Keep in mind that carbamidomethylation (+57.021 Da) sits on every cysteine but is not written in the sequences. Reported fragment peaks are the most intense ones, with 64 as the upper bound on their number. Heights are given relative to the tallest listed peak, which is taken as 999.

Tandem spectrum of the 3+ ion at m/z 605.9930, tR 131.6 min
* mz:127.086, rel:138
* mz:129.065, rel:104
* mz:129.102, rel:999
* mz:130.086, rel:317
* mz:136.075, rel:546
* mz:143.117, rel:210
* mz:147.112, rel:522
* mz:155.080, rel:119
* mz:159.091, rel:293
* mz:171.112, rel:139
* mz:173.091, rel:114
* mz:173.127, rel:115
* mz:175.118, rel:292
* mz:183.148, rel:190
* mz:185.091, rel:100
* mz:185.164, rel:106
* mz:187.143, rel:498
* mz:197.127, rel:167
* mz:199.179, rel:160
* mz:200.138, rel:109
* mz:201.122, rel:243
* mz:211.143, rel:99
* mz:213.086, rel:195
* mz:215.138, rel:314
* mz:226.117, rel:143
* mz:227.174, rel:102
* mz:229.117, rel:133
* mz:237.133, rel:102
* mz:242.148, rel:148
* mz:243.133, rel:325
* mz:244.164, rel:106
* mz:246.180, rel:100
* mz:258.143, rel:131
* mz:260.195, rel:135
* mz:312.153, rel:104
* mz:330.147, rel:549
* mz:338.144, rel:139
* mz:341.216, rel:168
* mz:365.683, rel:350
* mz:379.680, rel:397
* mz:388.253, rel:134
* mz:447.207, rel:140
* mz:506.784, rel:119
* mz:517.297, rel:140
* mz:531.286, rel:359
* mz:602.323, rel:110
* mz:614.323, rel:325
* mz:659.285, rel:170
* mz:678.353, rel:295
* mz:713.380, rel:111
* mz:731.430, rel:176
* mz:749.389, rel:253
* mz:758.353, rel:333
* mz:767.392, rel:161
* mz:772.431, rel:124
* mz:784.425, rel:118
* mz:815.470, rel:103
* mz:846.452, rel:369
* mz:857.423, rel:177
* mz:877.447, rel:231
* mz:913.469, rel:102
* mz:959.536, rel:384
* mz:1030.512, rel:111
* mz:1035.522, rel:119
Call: HTHAPDVVLDTLEQLK
Probability: 99%
Other contenders: none close
PTMs: none
Share of listed intensity explained: 36%
Bond coverage: 10 of 15
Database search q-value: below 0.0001
From protein: SLIT-ROBO Rho GTPase-activating protein 2 (SRGAP2C, A0A671UXZ9)
Taxon: Sparus aurata
Precursor neutral mass: 1814.957 Da
Residues whose order the peaks leave open: H1-A4, P5-D6, T11-L12
What each peak is: y1-H2O (129.102); y1-NH3 (130.086); y1 (147.112); y2 (260.195); int PDV (312.153); b6^2 (330.147); b7^2 (379.680); y3 (388.253); b4 (447.207); y4 (517.297); b6 (659.285); y6 (731.430); b7 (758.353); y7 (846.452); b8 (857.423); y8 (959.536)
Apparently also in the isolation window: QTNLENLEQAFGVAER, charge 3, m/z 606.97; its peaks: y1 (175.118); y5 (531.286); y6 (678.353); y7 (749.389); y8 (877.447)

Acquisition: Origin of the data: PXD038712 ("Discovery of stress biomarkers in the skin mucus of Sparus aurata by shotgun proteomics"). The sample was prepared from Sparus aurata. Conditions of this sample: material: skin mucus; treatment: hypoxia. Proteins were subjected to digestion with trypsin. Data acquired on Q Exactive.